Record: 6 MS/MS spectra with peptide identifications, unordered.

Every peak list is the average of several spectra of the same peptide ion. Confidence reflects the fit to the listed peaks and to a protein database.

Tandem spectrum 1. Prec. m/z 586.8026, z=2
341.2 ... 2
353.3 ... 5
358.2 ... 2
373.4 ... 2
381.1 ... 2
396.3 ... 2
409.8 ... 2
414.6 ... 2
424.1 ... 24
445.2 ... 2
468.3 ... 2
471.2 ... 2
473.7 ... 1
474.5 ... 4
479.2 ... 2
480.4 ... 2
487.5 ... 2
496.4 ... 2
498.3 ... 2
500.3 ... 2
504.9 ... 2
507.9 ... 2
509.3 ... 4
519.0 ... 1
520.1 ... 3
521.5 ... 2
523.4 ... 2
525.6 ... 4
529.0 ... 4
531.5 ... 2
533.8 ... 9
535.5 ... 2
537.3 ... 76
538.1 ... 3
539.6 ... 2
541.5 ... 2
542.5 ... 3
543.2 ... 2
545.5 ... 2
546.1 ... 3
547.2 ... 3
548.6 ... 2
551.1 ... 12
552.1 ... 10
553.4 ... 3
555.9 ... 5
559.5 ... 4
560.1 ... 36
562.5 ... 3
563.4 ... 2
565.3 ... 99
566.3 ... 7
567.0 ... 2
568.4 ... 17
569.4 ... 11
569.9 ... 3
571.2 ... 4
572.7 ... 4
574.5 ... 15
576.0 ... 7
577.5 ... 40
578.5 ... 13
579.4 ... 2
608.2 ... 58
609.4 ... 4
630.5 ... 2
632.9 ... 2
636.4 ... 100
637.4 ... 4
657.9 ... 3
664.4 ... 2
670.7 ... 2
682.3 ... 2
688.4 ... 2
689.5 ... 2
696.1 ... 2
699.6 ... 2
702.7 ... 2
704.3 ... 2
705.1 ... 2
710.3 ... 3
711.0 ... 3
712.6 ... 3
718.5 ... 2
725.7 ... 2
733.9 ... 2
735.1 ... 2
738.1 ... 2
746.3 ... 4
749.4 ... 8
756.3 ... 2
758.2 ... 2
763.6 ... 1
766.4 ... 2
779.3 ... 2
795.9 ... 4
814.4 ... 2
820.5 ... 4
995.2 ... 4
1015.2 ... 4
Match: E[Glu->pyro-Glu]IQALAPSSM[Oxidation]K - 0.99
Modified residues: cyclisation to pyroglutamate on E1 and oxidation on M10
Chemical formula: C50H85N13O17S
Calculated monoisotopic mass: 1171.5907 Da
Annotation: 468.3 is y4 | 565.3 is y5 | 636.4 is y6 | 749.4 is y7 | 820.5 is y8 | 353.3 is b3 | 424.1 is b4 | 537.3 is b5 | 608.2 is b6 | 577.5 is precursor-H2O²⁺ | 566.3 is y5 M+1 | 637.4 is y6 M+1

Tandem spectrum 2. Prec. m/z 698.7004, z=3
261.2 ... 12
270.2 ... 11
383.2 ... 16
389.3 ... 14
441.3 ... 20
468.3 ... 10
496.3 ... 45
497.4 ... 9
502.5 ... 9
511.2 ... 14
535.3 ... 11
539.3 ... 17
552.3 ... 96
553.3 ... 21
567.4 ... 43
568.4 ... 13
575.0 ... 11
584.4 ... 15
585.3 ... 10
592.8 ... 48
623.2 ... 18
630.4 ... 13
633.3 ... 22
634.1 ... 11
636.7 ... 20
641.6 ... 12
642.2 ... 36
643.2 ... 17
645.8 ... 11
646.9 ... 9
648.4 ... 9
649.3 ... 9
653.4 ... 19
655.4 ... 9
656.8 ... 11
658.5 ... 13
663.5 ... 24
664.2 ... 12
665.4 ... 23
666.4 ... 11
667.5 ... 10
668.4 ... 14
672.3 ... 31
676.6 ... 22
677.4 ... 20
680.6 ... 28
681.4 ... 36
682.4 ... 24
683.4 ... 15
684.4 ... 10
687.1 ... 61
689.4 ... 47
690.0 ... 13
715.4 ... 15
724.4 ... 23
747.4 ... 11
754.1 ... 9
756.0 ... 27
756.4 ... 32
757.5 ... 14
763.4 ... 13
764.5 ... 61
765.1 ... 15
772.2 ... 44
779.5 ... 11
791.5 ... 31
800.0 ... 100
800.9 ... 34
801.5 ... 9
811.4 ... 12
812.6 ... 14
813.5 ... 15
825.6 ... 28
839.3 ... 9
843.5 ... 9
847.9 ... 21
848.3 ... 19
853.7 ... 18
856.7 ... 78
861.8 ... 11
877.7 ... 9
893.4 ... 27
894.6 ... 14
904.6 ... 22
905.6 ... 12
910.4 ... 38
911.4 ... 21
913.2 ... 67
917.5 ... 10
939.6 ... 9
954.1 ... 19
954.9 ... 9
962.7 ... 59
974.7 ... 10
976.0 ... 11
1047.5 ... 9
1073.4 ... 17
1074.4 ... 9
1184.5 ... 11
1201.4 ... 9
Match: GIVLLADEVYQNNIYQNK - 0.99
Modified residues: none
Chemical formula: C94H148N24O30
Calculated monoisotopic mass: 2093.0793 Da
Annotation: 261.2 is y2 | 389.3 is y3 | 552.3 is y4 | 665.4 is y5 | 779.5 is y6 | 893.4 is y7 | 1184.5 is y9 | 592.8 is y9²⁺ | 642.2 is y10²⁺ | 764.5 is y12²⁺ | 800.0 is y13²⁺ | 856.7 is y14²⁺ | 913.2 is y15²⁺ | 962.7 is y16²⁺ | 270.2 is b3 | 383.2 is b4 | 496.3 is b5 | 567.4 is b6 | 811.4 is b8 | 910.4 is b9 | 658.5 is b12²⁺ | 715.4 is b13²⁺ | 772.2 is b14²⁺ | 853.7 is b15²⁺ | 917.5 is b16²⁺ | 974.7 is b17²⁺ | 497.4 is b5 M+1 | 553.3 is y4 M+1 | 568.4 is b6 M+1 | 666.4 is y5 M+1 | 894.6 is y7 M+1 | 911.4 is b9 M+1

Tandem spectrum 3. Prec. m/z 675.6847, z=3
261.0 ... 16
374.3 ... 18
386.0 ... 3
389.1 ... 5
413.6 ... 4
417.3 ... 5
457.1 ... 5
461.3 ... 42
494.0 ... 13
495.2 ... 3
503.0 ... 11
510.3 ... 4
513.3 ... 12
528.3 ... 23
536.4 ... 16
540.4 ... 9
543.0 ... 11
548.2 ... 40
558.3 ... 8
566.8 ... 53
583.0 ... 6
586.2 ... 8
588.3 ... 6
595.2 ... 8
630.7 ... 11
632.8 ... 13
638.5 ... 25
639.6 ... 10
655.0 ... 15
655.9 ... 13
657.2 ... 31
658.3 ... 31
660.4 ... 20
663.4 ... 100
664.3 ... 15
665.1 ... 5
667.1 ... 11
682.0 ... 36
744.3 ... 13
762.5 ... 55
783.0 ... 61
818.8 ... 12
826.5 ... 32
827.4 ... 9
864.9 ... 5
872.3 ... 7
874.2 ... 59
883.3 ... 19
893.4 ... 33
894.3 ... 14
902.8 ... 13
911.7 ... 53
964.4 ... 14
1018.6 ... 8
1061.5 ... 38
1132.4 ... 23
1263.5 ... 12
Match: FIQM[Oxidation]PTTLLAMVDSSIGGK - 0.99
Modified residues: oxidation on M4
Chemical formula: C89H149N21O28S2
Calculated monoisotopic mass: 2024.0322 Da
Annotation: 374.3 is y4 | 461.3 is y5 | 548.2 is y6 | 663.4 is y7 | 762.5 is y8 | 893.4 is y9 | 964.4 is y10 | 818.8 is y16²⁺ | 389.1 is b3 | 536.4 is b4 | 1061.5 is b9 | 1132.4 is b10 | 566.8 is b10²⁺ | 1263.5 is b11 | 632.8 is b11²⁺ | 682.0 is b12²⁺ | 783.0 is b14²⁺ | 826.5 is b15²⁺ | 911.7 is b17²⁺ | 744.3 is y8-H2O | 261.0 is y3 or b2 | 874.2 is b16-H2O²⁺ or y17-H2O²⁺ | 883.3 is y17²⁺ or b16²⁺ | 664.3 is y7 M+1 | 894.3 is y9 M+1

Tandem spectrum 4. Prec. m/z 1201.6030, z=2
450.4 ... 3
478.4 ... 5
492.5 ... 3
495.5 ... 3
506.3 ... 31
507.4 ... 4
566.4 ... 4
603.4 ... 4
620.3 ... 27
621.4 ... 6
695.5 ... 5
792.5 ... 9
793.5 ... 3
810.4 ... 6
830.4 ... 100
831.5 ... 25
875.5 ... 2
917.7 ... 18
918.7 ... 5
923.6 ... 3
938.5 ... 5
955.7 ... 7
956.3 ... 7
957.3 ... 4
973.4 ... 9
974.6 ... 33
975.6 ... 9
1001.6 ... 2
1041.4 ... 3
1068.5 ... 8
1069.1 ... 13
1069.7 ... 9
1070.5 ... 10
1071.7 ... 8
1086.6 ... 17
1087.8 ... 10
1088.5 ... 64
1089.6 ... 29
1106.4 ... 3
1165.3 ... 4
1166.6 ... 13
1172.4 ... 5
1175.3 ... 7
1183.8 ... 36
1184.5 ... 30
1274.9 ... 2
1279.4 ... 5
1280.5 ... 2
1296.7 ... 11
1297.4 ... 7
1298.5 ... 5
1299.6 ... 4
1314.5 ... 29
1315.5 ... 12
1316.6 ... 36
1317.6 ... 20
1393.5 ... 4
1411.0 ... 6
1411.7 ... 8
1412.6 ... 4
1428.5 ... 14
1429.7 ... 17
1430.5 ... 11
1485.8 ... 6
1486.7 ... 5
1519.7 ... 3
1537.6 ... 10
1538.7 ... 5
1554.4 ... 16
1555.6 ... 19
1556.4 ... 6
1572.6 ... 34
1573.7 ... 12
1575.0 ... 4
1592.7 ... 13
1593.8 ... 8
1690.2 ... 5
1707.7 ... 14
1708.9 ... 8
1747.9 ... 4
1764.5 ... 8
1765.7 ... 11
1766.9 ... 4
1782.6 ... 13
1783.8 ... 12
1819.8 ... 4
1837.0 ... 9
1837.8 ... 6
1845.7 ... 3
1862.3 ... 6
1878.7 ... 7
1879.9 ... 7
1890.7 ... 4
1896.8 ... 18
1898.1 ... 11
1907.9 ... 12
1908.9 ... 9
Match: GPNLLAEDYLDINGSPINPYAR - 0.99
Modified residues: none
Chemical formula: C107H164N28O35
Calculated monoisotopic mass: 2401.1914 Da
Annotation: 506.3 is y4 | 620.3 is y5 | 830.4 is y7 | 974.6 is y9 | 1088.5 is y10 | 1316.6 is y12 | 1429.7 is y13 | 1592.7 is y14 | 1707.7 is y15 | 1837.0 is y16 | 1907.9 is y17 | 566.4 is b6 | 695.5 is b7 | 810.4 is b8 | 973.4 is b9 | 1086.6 is b10 | 1314.5 is b12 | 1428.5 is b13 | 1485.8 is b14 | 1572.6 is b15 | 1782.6 is b17 | 1896.8 is b18 | 1070.5 is y10-H2O | 1819.8 is y16-NH3 | 478.4 is b5-NH3 | 792.5 is b8-H2O | 1068.5 is b10-H2O | 1296.7 is b12-H2O | 1555.6 is b15-NH3 | 1765.7 is b17-NH3 | 1184.5 is b11-NH3 or y11-NH3 | 507.4 is y4 M+1 | 621.4 is y5 M+1 | 831.5 is y7 M+1 | 975.6 is y9 M+1 | 1071.7 is y10-H2O M+1 | 1089.6 is y10 M+1 | 1315.5 is b12 M+1 | 1317.6 is y12 M+1 | 1430.5 is y13 M+1 | 1486.7 is b14 M+1 | 1556.4 is b15-NH3 M+1 | 1573.7 is b15 M+1 | 1593.8 is y14 M+1 | 1837.8 is y16 M+1 | 1908.9 is y17 M+1

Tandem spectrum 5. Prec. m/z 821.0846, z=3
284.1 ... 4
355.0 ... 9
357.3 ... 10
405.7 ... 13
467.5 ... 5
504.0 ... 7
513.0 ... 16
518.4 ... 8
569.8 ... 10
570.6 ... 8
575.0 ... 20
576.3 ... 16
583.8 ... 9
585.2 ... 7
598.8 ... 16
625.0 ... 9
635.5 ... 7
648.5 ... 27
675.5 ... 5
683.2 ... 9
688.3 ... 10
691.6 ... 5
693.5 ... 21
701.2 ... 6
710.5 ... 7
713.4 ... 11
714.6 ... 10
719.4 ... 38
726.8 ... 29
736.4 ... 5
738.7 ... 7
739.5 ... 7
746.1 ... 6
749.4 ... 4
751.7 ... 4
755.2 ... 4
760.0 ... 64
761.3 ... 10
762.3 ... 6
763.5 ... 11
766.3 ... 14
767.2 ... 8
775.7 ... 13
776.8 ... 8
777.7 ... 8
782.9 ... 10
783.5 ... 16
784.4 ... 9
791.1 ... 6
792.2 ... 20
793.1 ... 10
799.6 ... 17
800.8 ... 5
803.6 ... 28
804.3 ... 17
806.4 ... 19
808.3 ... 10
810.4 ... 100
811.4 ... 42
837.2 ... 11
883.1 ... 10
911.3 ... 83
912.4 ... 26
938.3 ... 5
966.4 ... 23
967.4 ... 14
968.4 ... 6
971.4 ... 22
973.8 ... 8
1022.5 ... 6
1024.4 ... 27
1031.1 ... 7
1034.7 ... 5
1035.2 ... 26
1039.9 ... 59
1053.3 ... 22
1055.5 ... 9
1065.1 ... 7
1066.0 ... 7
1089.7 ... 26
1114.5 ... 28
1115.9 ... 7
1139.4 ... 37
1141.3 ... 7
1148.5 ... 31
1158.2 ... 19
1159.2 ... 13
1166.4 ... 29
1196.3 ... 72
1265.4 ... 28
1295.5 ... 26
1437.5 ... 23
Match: IAVVHDMAESIVGDITPHENVSK - 0.99
Modified residues: none
Chemical formula: C106H173N29O36S
Calculated monoisotopic mass: 2460.2319 Da
Annotation: 810.4 is y7 | 405.7 is y7²⁺ | 911.3 is y8 | 1024.4 is y9 | 1139.4 is y10 | 1196.3 is y11 | 598.8 is y11²⁺ | 1295.5 is y12 | 971.4 is y18²⁺ | 1039.9 is y19²⁺ | 1089.7 is y20²⁺ | 726.8 is y20³⁺ | 760.0 is y21³⁺ | 783.5 is y22³⁺ | 284.1 is b3 | 766.3 is b7 | 837.2 is b8 | 966.4 is b9 | 1053.3 is b10 | 1166.4 is b11 | 583.8 is b11²⁺ | 1265.4 is b12 | 1437.5 is b14 | 719.4 is b14²⁺ | 775.7 is b15²⁺ | 1065.1 is b20²⁺ | 1114.5 is b21²⁺ | 1158.2 is b22²⁺ | 792.2 is y7-H2O | 938.3 is a9 | 767.2 is b7 M+1 | 793.1 is y7-H2O M+1 | 811.4 is y7 M+1 | 912.4 is y8 M+1 | 967.4 is b9 M+1

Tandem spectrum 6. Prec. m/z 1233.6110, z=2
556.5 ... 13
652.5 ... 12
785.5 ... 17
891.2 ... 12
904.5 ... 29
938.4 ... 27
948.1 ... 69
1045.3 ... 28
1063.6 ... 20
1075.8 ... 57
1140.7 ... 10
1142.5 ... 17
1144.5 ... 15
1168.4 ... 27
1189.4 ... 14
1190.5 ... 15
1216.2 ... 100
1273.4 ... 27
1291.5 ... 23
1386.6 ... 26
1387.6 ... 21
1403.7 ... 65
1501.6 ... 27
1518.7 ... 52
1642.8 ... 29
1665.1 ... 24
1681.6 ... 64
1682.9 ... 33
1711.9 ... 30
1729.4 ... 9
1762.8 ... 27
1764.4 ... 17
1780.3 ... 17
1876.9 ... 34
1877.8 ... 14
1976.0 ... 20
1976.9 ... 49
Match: DSSVAIIVYDITNHNSFVNTEK - 0.99
Modified residues: none
Chemical formula: C108H168N28O38
Calculated monoisotopic mass: 2465.2074 Da
Annotation: 938.4 is y8 | 1189.4 is y10 | 1403.7 is y12 | 1518.7 is y13 | 1681.6 is y14 | 891.2 is y15²⁺ | 785.5 is b8 | 1063.6 is b10 | 1642.8 is b15 | 1876.9 is b17 | 1976.0 is b18 | 1386.6 is y12-NH3 | 1501.6 is y13-NH3 | 1762.8 is y15-H2O | 1711.9 is b16-H2O | 1387.6 is y12-NH3 M+1 | 1877.8 is b17 M+1

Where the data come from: Sample source (organism): Schizosaccharomyces pombe. MS/MS fragmentation: CID. Fragment tolerance: 0.5 m/z.